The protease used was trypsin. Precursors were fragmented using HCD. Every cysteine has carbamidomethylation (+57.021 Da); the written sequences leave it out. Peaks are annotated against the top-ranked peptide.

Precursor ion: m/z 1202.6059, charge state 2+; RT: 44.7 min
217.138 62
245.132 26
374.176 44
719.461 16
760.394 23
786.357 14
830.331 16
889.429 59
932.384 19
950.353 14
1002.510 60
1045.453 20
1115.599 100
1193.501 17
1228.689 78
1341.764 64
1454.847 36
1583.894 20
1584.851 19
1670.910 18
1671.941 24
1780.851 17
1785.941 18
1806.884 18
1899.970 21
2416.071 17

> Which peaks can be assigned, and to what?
[(1115.599, "y9"), (1228.689, "y10"), (1341.764, "y11"), (217.138, "a2"), (1002.510, "y8"), (889.429, "y7"), (374.176, "b3"), (1454.847, "y12"), (245.132, "b2"), (760.394, "y6"), (1899.970, "y16"), (1583.894, "y13"), (1670.910, "y14"), (950.353, "b8")]

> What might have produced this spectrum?
MLEMDNSELLILLENEEQLK 0.99

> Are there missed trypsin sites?
None present.

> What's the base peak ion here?
m/z 1115.599 corresponds to y9, i.e. the last 9 residues (LLENEEQLK), charge 1+.

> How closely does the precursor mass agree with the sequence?
Using the theoretical m/z of 1202.6029, one obtains an error of +2.5 ppm.